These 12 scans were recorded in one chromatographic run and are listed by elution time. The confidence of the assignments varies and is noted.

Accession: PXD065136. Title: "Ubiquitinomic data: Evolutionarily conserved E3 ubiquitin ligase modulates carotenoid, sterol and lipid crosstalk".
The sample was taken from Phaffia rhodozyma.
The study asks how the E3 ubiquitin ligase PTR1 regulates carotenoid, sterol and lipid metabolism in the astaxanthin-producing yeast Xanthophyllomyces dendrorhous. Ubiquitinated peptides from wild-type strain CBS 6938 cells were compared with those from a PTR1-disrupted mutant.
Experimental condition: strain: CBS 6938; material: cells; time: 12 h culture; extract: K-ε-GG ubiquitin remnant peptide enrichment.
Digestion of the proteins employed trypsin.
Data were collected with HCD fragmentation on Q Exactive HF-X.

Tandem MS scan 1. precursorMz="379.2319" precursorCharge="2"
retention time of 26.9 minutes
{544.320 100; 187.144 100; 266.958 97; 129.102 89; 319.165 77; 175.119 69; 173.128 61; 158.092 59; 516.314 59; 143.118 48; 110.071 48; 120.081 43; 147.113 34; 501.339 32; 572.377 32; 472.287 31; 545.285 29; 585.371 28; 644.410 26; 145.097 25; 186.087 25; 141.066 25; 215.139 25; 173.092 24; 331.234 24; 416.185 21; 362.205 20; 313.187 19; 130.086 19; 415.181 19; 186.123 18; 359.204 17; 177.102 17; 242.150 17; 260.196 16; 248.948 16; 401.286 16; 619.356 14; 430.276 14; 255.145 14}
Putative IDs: {"NAAGLAIK": "almost certain"}
Calculated monoisotopic mass: 756.4494 Da
Matched intensity: 22%
Protein: Importin-95 (A0A0F7SRJ2)
Protein's organism: Phaffia rhodozyma
Assigned peaks: y1-H2O+ (129.102), a2+ (158.092), y1+ (147.113), y5+ (501.339), y6+ (572.377), b2+ (186.087), y3+ (331.234), y1-NH3+ (130.086), y2+ (260.196)

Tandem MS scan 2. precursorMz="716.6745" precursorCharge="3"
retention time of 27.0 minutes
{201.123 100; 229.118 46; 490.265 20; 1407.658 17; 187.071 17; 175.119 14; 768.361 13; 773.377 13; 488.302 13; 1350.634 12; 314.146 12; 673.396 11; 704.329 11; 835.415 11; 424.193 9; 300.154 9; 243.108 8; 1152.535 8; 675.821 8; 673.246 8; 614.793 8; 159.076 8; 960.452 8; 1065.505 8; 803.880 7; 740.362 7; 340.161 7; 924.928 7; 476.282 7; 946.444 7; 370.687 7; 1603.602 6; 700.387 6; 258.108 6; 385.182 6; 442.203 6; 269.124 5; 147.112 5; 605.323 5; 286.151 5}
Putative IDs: {"DIAGGGAAGAGPTSTETEESK[GG]K": "almost certain"}
Calculated monoisotopic mass: 2146.9978 Da
Matched intensity: 61%
Protein: Multidrug resistance-associated abc transporter (A0A0F7SSN3)
Protein's organism: Phaffia rhodozyma
Assigned peaks: a2+ (201.123), b2+ (229.118), y12+ (1407.658), y14++ (768.361), y11+ (1350.634), y12++ (704.329), y6+ (835.415), b3+ (300.154), int. AGGG (243.108), y9+ (1152.535), y11++ (675.821), y20++ (960.452), y8+ (1065.505), y15++ (803.880), y19++ (924.928), y3+ (476.282), y7-H2O+ (946.444), y1+ (147.112), y4+ (605.323)

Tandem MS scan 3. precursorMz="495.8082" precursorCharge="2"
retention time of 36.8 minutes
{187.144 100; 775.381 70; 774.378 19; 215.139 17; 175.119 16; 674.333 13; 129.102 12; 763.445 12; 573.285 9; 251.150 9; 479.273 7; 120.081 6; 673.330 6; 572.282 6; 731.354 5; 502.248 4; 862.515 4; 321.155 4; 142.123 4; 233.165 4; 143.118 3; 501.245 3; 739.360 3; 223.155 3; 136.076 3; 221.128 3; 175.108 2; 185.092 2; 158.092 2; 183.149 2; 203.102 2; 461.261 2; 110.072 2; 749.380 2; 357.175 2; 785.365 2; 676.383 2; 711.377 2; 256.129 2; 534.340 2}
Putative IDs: {"KVTQVLFR": "highly likely"}
Calculated monoisotopic mass: 989.6022 Da
Matched intensity: 11%
Protein: Pre-mRNA-processing factor 19 (A0A0F7SNN8)
Protein's organism: Phaffia rhodozyma
Assigned peaks: y1+ (175.119), y6+ (763.445), imm. F (120.081), y7+ (862.515), y1-NH3+ (158.092), y4+ (534.340)

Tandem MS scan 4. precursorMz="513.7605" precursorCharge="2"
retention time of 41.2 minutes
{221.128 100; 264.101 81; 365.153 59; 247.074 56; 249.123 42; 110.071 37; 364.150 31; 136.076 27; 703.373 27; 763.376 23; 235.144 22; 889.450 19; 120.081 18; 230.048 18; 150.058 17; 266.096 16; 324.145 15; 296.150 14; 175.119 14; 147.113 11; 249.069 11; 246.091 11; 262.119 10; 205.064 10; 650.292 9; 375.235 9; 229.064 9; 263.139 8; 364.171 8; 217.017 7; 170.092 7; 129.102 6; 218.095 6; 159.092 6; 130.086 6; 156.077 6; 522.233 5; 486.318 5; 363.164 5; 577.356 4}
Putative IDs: {"HWGVGDSLR": "almost certain"}
Calculated monoisotopic mass: 1025.5043 Da
Matched intensity: 18%
Protein: Uncharacterized protein (A0A0F7SL24)
Protein's organism: Phaffia rhodozyma
Assigned peaks: imm. H (110.071), y7+ (703.373), y8+ (889.450), b2+ (324.145), a2+ (296.150), y1+ (175.119), y3+ (375.235), imm. W (159.092)

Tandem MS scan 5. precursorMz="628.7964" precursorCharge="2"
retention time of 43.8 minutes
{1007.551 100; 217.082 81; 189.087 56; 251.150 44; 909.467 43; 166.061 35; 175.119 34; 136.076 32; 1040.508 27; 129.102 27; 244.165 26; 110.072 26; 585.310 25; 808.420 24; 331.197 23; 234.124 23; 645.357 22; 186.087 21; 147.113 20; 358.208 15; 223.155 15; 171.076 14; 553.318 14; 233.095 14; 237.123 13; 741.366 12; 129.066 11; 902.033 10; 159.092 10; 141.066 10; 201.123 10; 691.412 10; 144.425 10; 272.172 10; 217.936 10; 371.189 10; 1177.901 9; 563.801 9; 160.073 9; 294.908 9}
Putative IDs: {"SEMTYSNLSPK": "almost certain"}
Calculated monoisotopic mass: 1255.5755 Da
Matched intensity: 41%
Protein: Acetylglutamate kinase arg6 (A0A0F7SRB3)
Protein's organism: Phaffia rhodozyma
Assigned peaks: b2+ (217.082), a2+ (189.087), y8+ (909.467), imm. Y (136.076), y9+ (1040.508), y1-H2O+ (129.102), y2+ (244.165), y7+ (808.420), y3+ (331.197), y6+ (645.357), y1+ (147.113)

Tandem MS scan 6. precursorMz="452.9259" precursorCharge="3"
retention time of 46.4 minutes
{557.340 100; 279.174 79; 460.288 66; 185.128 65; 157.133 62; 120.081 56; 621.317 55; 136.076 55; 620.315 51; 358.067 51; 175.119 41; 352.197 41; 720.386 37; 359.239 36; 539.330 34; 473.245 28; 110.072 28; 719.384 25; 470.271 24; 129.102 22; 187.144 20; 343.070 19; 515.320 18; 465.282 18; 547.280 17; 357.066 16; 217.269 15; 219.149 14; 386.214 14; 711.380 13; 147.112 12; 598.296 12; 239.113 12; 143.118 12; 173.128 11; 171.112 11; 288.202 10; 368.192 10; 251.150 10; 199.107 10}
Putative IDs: {"ITHIYTAPTAIR": "almost certain"}
Calculated monoisotopic mass: 1355.7561 Da
Matched intensity: 58%
Protein: Acetyl-coenzyme A synthetase (A0A0F7SUN2)
Protein's organism: Phaffia rhodozyma
Assigned peaks: y5+ (557.340), y5++ (279.174), y4+ (460.288), int. AI (185.128), int. AI-CO (157.133), imm. Y (136.076), y1+ (175.119), b3+ (352.197), y3+ (359.239), y5-H2O+ (539.330), imm. H (110.072), a2+ (187.144), b4+ (465.282), b6-H2O+ (711.380), int. TH (239.113), int. PT-CO (171.112), y2+ (288.202), int. HI (251.150), int. PT (199.107)

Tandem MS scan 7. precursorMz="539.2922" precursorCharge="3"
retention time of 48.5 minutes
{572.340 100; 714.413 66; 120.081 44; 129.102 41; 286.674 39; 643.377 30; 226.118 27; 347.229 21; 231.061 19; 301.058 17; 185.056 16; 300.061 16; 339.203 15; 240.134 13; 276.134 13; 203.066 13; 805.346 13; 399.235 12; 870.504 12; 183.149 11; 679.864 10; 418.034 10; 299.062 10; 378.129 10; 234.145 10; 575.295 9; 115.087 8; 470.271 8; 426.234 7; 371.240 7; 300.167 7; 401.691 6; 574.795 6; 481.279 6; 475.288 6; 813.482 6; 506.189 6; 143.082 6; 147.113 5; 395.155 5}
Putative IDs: {"EKPIGFYHTGPTLR": "about even"}
Assigned peaks: imm. F (120.081), b2-H2O+ (240.134), y12++ (679.864), y3-H2O+ (371.240), y10++ (574.795)

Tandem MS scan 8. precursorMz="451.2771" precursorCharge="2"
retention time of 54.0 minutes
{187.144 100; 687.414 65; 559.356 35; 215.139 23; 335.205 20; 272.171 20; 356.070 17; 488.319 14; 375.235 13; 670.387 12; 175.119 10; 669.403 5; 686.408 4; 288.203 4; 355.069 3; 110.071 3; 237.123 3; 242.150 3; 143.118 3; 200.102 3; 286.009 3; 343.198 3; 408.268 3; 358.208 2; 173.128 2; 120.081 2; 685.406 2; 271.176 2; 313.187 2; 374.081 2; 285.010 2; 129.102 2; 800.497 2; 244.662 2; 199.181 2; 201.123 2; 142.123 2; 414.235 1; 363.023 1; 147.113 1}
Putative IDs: {"TLQALSIR": "almost certain"}
Calculated monoisotopic mass: 900.5393 Da
Matched intensity: 81%
Protein: Probable rho2-gtp binding protein rho2 (A0A0F7SXW2)
Protein's organism: Phaffia rhodozyma
Assigned peaks: a2+ (187.144), y6+ (687.414), y5+ (559.356), b2+ (215.139), y6-H2O++ (335.205), y4+ (488.319), y3+ (375.235), y6-NH3+ (670.387), y1+ (175.119), y6-H2O+ (669.403), y2+ (288.203), int. LQ (242.150), int. QA (200.102), b3+ (343.198), y3-NH3+ (358.208), int. LS-CO (173.128), y2-NH3+ (271.176), int. LQA (313.187), y7+ (800.497), y4++ (244.662), int. LS (201.123), b4+ (414.235)

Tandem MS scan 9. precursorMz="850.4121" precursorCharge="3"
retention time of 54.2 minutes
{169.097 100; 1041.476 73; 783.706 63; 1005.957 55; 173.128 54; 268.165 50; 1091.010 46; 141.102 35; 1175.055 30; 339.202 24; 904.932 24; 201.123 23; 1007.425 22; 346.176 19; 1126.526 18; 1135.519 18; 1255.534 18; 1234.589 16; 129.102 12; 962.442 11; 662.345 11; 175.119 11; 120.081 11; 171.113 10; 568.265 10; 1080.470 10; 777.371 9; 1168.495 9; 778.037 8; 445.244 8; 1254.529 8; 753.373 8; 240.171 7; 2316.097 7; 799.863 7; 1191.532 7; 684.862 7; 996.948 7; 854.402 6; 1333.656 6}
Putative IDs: {"TVPAVASDTSDATVVKDDDETAVSR": "almost certain"}
Calculated monoisotopic mass: 2548.2140 Da
Matched intensity: 84%
Protein: RNA-binding protein (RRM superfamily) (A0A0F7SPT4)
Protein's organism: Phaffia rhodozyma
Assigned peaks: int. PA (169.097), y20++ (1041.476), y23+++ (783.706), y19++ (1005.957), a2+ (173.128), int. VPA (268.165), y21++ (1091.010), int. PA-CO (141.102), y23++ (1175.055), int. PAVA (339.202), y17++ (904.932), b2+ (201.123), y9+ (1007.425), y22++ (1126.526), y10+ (1135.519), y11+ (1234.589), y18++ (962.442), y6+ (662.345), y1+ (175.119), int. AV (171.113), y10++ (568.265), y7+ (777.371), y14++ (753.373), y19-H2O++ (996.948), y16++ (854.402), y12+ (1333.656)

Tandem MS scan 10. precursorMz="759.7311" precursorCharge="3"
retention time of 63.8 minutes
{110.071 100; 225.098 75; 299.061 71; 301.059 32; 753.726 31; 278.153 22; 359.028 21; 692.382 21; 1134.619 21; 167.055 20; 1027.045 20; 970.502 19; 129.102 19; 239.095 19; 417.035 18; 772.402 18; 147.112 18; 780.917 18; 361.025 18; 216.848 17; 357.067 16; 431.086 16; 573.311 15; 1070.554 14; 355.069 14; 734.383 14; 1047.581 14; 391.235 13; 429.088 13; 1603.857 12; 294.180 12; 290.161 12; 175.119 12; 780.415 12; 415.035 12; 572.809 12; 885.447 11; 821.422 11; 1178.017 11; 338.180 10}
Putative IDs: {"HSIGLAGQGGQHSSLLSQQLMK": "almost certain"}
Calculated monoisotopic mass: 2276.1695 Da
Matched intensity: 52%
Protein: Pre-mRNA-splicing factor PRP46 (A0A0F7SX99)
Protein's organism: Phaffia rhodozyma
Assigned peaks: imm. H (110.071), b2+ (225.098), p-H2O+++ (753.726), y2+ (278.153), y10+ (1134.619), y20++ (1027.045), y19++ (970.502), y1-H2O+ (129.102), b16++ (772.402), y1+ (147.112), y21++ (1070.554), y6+ (734.383), y9+ (1047.581), y3+ (391.235), b6++ (290.161), y17++ (885.447), b9+ (821.422), b3+ (338.180)

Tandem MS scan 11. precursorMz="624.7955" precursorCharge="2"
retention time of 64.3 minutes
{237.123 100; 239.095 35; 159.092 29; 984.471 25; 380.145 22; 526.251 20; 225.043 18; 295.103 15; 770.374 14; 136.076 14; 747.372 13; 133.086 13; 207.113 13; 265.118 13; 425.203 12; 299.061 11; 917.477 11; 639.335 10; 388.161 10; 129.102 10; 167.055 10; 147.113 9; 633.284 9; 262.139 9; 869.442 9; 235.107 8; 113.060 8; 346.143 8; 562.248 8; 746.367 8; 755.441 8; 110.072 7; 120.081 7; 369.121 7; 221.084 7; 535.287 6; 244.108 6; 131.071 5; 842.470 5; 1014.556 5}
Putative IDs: {"TYDVMITYDK": "almost certain"}
Calculated monoisotopic mass: 1247.5744 Da
Matched intensity: 49%
Protein: Autophagy-related protein 3 (A0A0F7SX89)
Protein's organism: Phaffia rhodozyma
Assigned peaks: a2+ (237.123), y8+ (984.471), b3+ (380.145), y4+ (526.251), y6+ (770.374), imm. Y (136.076), b2+ (265.118), y3+ (425.203), y5+ (639.335), y1-H2O+ (129.102), y1+ (147.113), y2+ (262.139), y7+ (869.442), int. DVM (346.143)

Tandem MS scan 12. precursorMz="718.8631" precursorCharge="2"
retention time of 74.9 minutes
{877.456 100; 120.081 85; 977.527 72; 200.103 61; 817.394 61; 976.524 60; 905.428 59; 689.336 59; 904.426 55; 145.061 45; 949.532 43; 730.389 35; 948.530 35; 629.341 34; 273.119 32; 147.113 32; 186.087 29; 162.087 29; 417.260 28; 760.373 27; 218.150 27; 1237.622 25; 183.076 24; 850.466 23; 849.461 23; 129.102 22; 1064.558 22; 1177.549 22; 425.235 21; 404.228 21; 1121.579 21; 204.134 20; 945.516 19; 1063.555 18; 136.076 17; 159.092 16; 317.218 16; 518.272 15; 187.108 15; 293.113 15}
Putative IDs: {"AQYEIQNSWLGK": "highly likely"}
Calculated monoisotopic mass: 1435.7096 Da
Matched intensity: 19%
Protein: Gmc oxidoreductase (A0A0F7SVI0)
Protein's organism: Phaffia rhodozyma
Assigned peaks: b2+ (200.103), y1+ (147.113), y10+ (1237.622), b2-NH3+ (183.076), y1-H2O+ (129.102), y2+ (204.134), y8+ (945.516), imm. Y (136.076), imm. W (159.092), y3+ (317.218), y2-NH3+ (187.108)
Likely interfering peptide: LFRPDTFVSGQSGAGNNWAK/3 at m/z 718.02, with y2+ (218.150), y3+ (404.228), b3+ (417.260), y4+ (518.272), b5+ (629.341), y6+ (689.336), b6+ (730.389), y7+ (760.373), y8+ (817.394), b7+ (877.456), y9+ (904.426), b8+ (976.524), b9+ (1063.555)